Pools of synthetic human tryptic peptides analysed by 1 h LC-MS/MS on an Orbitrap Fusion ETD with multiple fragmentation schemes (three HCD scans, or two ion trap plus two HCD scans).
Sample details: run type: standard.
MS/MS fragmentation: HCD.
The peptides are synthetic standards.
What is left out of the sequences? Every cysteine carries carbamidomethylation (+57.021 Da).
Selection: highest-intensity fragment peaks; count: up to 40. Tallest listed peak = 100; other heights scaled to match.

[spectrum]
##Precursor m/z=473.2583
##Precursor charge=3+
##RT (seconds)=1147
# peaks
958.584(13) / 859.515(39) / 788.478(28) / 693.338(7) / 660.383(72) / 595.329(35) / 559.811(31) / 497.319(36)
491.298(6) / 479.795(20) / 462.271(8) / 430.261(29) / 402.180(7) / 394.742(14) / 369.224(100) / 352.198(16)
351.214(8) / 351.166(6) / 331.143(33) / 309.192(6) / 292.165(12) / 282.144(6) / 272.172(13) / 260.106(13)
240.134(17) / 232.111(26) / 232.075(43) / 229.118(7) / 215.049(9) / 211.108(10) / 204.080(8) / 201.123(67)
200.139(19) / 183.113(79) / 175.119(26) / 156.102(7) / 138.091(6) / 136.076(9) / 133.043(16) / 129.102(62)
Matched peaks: 175.119: y(1)+, 272.172: y(2)+, 369.224: y(3)+, 497.319: y(4)+, 660.383: y(5)+, 788.478: y(6)+, 394.742: y(6)++, 859.515: y(7)+, 430.261: y(7)++, 958.584: y(8)+, 479.795: y(8)++, 559.811: y(9)++, 595.329: y(10)++, 229.118: b(2)+, 351.214: y(3)-H2O+, 352.198: y(3)-NH3+, 211.108: b(2)-H2O+, 282.144: b(3)-H2O+, 201.123: a(2)+, 200.139: int(AK), 204.080: int(AC-CO), 232.075: int(AC), 232.111: int(CV-CO), 260.106: int(CV), 292.165: int(KY), 331.143: int(VAC), 402.180: int(ACVA), 462.271: int(VAKY), 491.298: int(AKYK), 133.043: imm. C(cam), 136.076: imm. Y
Potential peptides:
  EVACVAKYKPPR, probability 99%
Modifications: only the fixed ones
Formula: C63H104N18O17S
Theoretical neutral mass: 1416.7548 Da
Mass error: -1.2 ppm
Explained intensity: 79%
Bonds covered: 10 of 11
Observed mass: 1416.753 Da
Order taken from the database: E1-V2